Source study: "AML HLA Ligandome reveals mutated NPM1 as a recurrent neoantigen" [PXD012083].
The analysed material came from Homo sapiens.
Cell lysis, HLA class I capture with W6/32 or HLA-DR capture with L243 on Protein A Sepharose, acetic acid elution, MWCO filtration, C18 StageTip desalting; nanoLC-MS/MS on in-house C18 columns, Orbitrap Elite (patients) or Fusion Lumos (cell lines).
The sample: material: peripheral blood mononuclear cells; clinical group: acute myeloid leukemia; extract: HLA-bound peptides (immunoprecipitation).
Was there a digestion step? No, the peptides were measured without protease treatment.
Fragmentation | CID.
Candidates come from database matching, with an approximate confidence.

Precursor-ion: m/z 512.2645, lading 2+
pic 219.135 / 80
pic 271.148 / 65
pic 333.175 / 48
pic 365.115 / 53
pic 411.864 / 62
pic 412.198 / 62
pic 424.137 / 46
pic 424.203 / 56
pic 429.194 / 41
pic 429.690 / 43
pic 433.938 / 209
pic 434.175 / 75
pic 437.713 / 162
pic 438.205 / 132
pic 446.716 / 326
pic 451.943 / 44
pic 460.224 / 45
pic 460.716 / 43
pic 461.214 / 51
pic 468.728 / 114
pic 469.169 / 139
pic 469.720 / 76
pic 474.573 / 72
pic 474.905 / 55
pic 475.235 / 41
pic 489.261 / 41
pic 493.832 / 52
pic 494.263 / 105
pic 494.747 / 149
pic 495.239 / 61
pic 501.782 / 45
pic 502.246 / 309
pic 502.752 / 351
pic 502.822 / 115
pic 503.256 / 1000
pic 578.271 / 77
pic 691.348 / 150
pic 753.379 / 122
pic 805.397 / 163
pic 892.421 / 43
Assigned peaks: {"y2": 219.14, "y3": 333.18, "y7": 753.38, "b2": 271.15, "b5": 578.27, "b6": 691.35, "b7": 805.40, "b8": 892.42, "b8 2+": 446.72, "b8-H2O 2+": 437.71, "b8-NH3 2+": 438.21, "precursor-H2O 2+": 503.26}
Best candidate: NRYGSLNSL 0.99
Chemical formula: C43H70N14O15 | Share of listed intensity explained: 48% | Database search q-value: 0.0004 | Protein's organism: Homo sapiens | Neutral mass: 1022.514 Da | Order not fixed by the main ion series: N1-R2, Y3-S5